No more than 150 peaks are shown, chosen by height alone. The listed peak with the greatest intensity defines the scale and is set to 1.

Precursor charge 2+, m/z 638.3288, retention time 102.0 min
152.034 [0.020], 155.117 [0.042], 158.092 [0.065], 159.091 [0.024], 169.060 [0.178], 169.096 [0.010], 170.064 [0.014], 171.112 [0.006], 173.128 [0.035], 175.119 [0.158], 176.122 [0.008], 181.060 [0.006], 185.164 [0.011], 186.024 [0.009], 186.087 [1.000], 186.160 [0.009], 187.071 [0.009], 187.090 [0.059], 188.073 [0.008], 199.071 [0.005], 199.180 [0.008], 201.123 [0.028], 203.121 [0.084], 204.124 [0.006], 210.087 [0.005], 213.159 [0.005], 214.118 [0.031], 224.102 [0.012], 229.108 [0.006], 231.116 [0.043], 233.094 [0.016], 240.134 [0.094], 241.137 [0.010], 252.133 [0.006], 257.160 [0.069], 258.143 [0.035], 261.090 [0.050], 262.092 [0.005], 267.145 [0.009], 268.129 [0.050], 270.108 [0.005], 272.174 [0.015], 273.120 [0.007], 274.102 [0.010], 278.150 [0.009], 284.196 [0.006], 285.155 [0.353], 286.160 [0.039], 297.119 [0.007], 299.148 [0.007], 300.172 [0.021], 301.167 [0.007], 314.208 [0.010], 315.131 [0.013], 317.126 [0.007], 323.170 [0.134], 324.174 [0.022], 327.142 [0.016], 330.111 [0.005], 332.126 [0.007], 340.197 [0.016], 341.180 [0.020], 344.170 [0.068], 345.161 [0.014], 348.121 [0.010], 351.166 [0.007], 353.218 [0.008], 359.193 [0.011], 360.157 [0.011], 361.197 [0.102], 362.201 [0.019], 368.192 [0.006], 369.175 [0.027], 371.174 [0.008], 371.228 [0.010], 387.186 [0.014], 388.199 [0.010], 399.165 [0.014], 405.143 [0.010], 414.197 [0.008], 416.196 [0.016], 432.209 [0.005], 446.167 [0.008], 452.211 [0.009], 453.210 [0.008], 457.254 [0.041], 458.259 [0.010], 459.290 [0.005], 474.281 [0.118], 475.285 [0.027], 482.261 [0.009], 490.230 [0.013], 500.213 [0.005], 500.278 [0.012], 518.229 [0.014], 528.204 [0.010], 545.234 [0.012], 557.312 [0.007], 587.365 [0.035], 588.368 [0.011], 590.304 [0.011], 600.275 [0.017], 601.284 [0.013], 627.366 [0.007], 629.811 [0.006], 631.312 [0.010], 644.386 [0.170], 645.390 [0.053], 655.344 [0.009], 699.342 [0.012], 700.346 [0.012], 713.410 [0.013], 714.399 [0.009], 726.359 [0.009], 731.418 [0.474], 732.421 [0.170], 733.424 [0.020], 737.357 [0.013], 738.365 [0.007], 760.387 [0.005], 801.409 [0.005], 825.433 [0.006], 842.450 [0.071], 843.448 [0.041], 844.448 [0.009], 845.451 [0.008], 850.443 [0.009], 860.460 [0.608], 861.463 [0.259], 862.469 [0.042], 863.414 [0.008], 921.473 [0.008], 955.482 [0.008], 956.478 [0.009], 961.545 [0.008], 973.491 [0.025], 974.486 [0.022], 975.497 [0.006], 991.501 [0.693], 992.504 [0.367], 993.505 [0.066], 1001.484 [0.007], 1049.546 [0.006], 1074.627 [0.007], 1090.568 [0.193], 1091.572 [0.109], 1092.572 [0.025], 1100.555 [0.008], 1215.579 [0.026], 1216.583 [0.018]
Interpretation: ANVMESGILWR
Estimated probability: 99%
Formula: C56H90N16O16S; Calculated mass: 1274.6441 Da; Error: -0.9 ppm; Intensity explained: 87%; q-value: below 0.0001; Source protein: 3-isopropylmalate dehydrogenase (leuB, Q5LWZ5); Observed mass: 1274.643 Da
Peak assignments: 186.087 b_2+ | 991.501 y_8+ | 860.460 y_7+ | 731.418 y_6+ | 992.504 y_8+ isotope | 285.155 b_3+ | 861.463 y_7+ isotope | 1090.568 y_9+ | 169.060 b_2-NH3+ | 644.386 y_5+ | 732.421 y_6+ isotope | 175.119 y_1+ | 474.281 y_3+ | 1091.572 y_9+ isotope | 361.197 y_2+ | 240.134 int SGI-H2O | 203.121 int VM-CO | 842.450 y_7-H2O+ | 257.160 a_3+ | 344.170 y_2-NH3+ | 993.505 y_8+ 2nd isotope | 158.092 a_2+ | 187.090 b_2+ isotope | 645.390 y_5+ isotope | 261.090 int ME | 268.129 b_3-NH3+ | 231.116 int VM | 862.469 y_7+ 2nd isotope | 457.254 y_3-NH3+ | 843.448 y_7-H2O+ isotope | 286.160 b_3+ isotope | 587.365 y_4+ | 258.143 int SGI | 214.118 int NV | 475.285 y_3+ isotope | 973.491 y_8-H2O+ | 1092.572 y_9+ 2nd isotope | 159.091 Imm-W | 974.486 y_8-H2O+ isotope | 300.172 int LW | 733.424 y_6+ 2nd isotope | 362.201 y_2+ isotope | 233.094 int ME-CO | 416.196 b_4+ | 272.174 int LW-CO | 170.064 b_2-NH3+ isotope | 345.161 int NVM | 399.165 b_4-NH3+ | 387.186 int ESGI | 713.410 y_6-H2O+ | 545.234 b_5+ | 588.368 y_4+ isotope | 360.157 int VME | 348.121 int MES | 241.137 int SGI-H2O isotope | 371.228 int SGIL | 458.259 y_3-NH3+ isotope | 405.143 int MESG | 274.102 int ESG | 388.199 a_4+ | 267.145 b_3-H2O+ | 844.448 y_7-H2O+ 2nd isotope | 176.122 y_1+ isotope | 845.451 y_7-H2O+ 3rd isotope | 627.366 y_5-NH3+ | 171.112 int GI | 975.497 y_8-H2O+ 2nd isotope | 204.124 int VM-CO isotope | 629.811 parent-NH3++ | 284.196 int GIL | 262.092 int ME isotope | 330.111 int MES-H2O

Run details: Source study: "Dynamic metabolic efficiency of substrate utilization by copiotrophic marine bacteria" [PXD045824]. The study covers Alteromonas macleodii and Ruegeria pomeroyi DSS-3. Sample conditions: strain: DSS-3; material: cells; medium: acetate. Cleavage enzyme: trypsin. Spectra from Orbitrap Fusion.